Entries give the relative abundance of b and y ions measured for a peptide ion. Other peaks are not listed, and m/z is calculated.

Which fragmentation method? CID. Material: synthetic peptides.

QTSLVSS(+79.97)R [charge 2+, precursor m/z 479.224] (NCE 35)
175.119 7 y1
230.114 4 b2
264.613 1 y4++
321.155 2 y5++
342.117 12 y2
364.671 6 y6++
415.194 5 y7++
429.149 76 y3
430.230 100 b4
528.218 32 y4
529.298 9 b5
616.330 2 b6
641.302 5 y5
728.334 10 y6
783.328 5 b7
829.382 2 y7

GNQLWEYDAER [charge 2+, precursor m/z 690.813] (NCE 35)
300.130 14 b3
304.162 4 y2
375.199 7 y3
413.214 24 b4
490.226 17 y4
599.294 24 b5
605.280 20 y9++
653.289 33 y5
728.336 14 b6
782.332 55 y6
891.400 8 b7
968.411 100 y7
1006.427 5 b8
1077.464 3 b9
1081.495 25 y8
1206.506 6 b10
1209.553 1 y9

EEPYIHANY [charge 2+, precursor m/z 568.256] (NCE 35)
182.081 7 y1
259.092 8 b2
296.124 3 y2
367.161 2 y3
439.214 100 y7++
477.719 5 b8++
504.220 17 y4
617.304 8 y5
632.293 2 b5
780.367 3 y6
877.420 37 y7

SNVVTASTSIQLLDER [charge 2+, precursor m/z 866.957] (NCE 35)
301.151 17 b3
304.162 19 y2
400.219 12 b4
419.188 26 y3
487.269 2 y8++
501.267 12 b5
532.273 38 y4
537.793 12 y9++
572.304 26 b6
645.357 57 y5
659.336 24 b7
667.352 14 y12++
716.886 19 y13++
760.384 21 b8
766.420 21 y14++
773.415 48 y6
823.441 14 y15++
847.416 14 b9
886.499 24 y7
960.500 12 b10
973.531 60 y8
1074.579 83 y9
1088.558 14 b11
1161.611 100 y10
1201.642 36 b12
1232.648 36 y11
1314.726 21 b13
1333.696 50 y12
1429.753 12 b14
1432.764 12 y13
1531.833 5 y14
1558.796 5 b15

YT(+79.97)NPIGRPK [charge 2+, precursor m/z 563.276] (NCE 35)
229.148 1 y4++
244.166 40 y2
285.690 1 y5++
334.216 4 y6++
345.085 19 b2
391.238 100 y7++
400.267 11 y3
441.697 2 b7++
457.288 24 y4
459.128 7 b3
481.745 5 y8++
556.180 2 b4
570.372 5 y5
667.425 59 y6
669.264 12 b5
726.286 6 b6
781.468 30 y7
882.387 63 b7
979.440 2 b8

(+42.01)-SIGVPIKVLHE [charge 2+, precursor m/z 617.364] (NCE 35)
243.134 8 b2
285.119 6 y2
300.155 52 b3
398.203 2 y3
399.224 10 b4
418.766 16 b8++
467.790 3 y8++
496.277 5 b5
497.272 3 y4
543.837 21 b10++
552.842 10 y10++
625.367 3 y5
738.451 2 y6
835.504 100 y7
836.524 43 b8
934.572 2 y8
949.608 14 b9
991.594 4 y9

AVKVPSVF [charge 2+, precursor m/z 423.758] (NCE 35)
166.086 53 y1
171.113 16 b2
265.155 5 y2
299.208 3 b3
341.218 8 b7++
352.187 2 y3
388.239 1 y7++
398.276 16 b4
449.239 18 y4
495.329 2 b5
548.308 10 y5
582.361 8 b6
676.403 62 y6
681.429 100 b7

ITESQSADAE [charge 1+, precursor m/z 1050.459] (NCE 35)
431.214 2 b4
492.194 5 y5
559.272 19 b5
620.252 10 y6
646.304 12 b6
707.284 20 y7
717.341 33 b7
832.368 77 b8
836.327 9 y8
903.405 100 b9
937.375 2 y9

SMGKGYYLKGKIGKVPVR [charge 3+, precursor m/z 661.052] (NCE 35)
299.705 1 y5++
371.240 8 y3
384.758 3 y7++
404.196 2 b4
448.806 2 y8++
461.218 2 b5
470.309 10 y4
477.316 13 y9++
541.364 9 y10++
543.276 2 b10++
598.404 15 y5
607.324 24 b11++
624.281 5 b6
655.425 19 y6
679.438 12 y12++
692.376 5 b13++
756.424 10 b14++
760.969 8 y13++
768.509 30 y7
787.344 3 b7
789.480 100 y14++
805.958 8 b15++
853.527 9 y15++
854.484 2 b16++
882.038 67 y16++
896.604 3 y8
900.428 8 b8
904.019 11 b17++
953.625 15 y9
1028.523 6 b9
1081.720 2 y10
1085.545 2 b10

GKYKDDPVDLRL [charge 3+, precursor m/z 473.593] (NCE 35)
186.124 9 b2
288.203 4 y2
296.658 3 b5++
349.187 2 b3
354.172 100 b6++
356.721 72 y6++
401.287 39 y3
402.698 15 b7++
414.235 6 y7++
452.232 29 b8++
477.282 2 b4
509.746 33 b9++
516.314 75 y4
535.796 5 y9++
592.309 4 b5
615.382 11 y5
617.327 44 y10++
644.338 2 b11++
707.336 32 b6
712.435 63 y6
804.389 2 b7
827.462 2 y7
942.489 3 y8

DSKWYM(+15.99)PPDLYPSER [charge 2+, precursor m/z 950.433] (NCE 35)
488.246 17 y4
517.241 7 b4
537.267 1 y9++
625.282 2 b10++
651.310 9 y5
680.304 6 b5
764.394 38 y6
785.356 3 y12++
827.339 20 b6
849.403 13 y13++
879.421 4 y7
892.919 48 y14++
924.392 3 b7
976.473 5 y8
1021.445 1 b8
1073.526 100 y9
1136.472 17 b9
1220.562 19 y10
1249.556 3 b10
1383.625 18 y11
1412.619 10 b11
1569.704 8 y12
1725.746 2 b14

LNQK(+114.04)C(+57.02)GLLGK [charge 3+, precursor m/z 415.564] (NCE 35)
147.113 4 y1
204.134 23 y2
215.655 2 y4++
228.134 22 b2
244.166 3 y5++
299.669 54 b4++
317.218 52 y3
324.181 30 y6++
356.193 18 b3
379.684 37 b5++
408.195 4 b6++
430.302 18 y4
445.250 25 y7++
464.737 20 b7++
487.324 99 y5
509.279 47 y8++
521.279 15 b8++
549.790 6 b9++
566.301 100 y9++
598.331 13 b4
647.354 66 y6
758.361 2 b5
815.383 2 b6
889.492 1 y7
928.467 2 b7

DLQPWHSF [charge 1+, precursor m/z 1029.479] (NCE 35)
357.177 1 b3
390.177 19 y3
454.230 2 b4
576.257 3 y4
640.309 5 b5
673.309 100 y5
777.368 57 b6
801.368 4 y6
864.400 51 b7
914.452 27 y7